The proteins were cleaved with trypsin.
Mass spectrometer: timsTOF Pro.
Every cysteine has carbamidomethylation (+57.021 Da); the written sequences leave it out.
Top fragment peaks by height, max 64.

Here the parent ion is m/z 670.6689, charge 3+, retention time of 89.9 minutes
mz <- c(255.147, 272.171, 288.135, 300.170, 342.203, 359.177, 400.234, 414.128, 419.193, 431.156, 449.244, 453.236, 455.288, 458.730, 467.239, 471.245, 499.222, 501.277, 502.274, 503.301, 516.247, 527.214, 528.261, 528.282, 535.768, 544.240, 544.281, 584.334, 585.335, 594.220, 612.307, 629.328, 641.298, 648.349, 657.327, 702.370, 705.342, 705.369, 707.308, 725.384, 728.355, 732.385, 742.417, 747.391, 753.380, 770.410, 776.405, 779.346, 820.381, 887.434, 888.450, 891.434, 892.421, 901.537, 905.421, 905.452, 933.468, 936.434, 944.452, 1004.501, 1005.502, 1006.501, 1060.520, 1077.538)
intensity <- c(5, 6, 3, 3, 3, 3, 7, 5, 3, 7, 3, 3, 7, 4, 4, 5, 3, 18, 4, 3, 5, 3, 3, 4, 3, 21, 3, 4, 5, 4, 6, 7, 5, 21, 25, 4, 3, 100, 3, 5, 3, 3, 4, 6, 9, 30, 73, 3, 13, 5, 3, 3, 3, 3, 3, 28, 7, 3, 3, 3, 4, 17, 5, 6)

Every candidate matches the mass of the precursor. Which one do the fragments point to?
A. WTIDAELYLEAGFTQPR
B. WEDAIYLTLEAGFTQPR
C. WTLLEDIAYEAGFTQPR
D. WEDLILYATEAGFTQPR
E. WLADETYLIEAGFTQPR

D.

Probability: 99%
Matched peaks: 272.171 [y2] | 400.234 [y3] | 501.277 [y4] | 648.349 [y5] | 705.369 [y6] | 776.405 [y7] | 905.452 [y8] | 453.236 [y8^2] | 1006.501 [y9] | 1077.538 [y10] | 431.156 [b3] | 544.240 [b4] | 657.327 [b5] | 770.410 [b6] | 933.468 [b7] | 1004.501 [b8] | 255.147 [y2-NH3] | 887.434 [y8-H2O] | 1060.520 [y10-NH3] | 725.384 [y13-NH3^2] | 288.135 [a2] | 516.247 [a4] | 629.328 [a5] | 742.417 [a6] | 1005.502 [p^2] | 342.203 [internal DLI] | 449.244 [internal LYAT] | 455.288 [internal DLIL] | 471.245 [internal EDLI]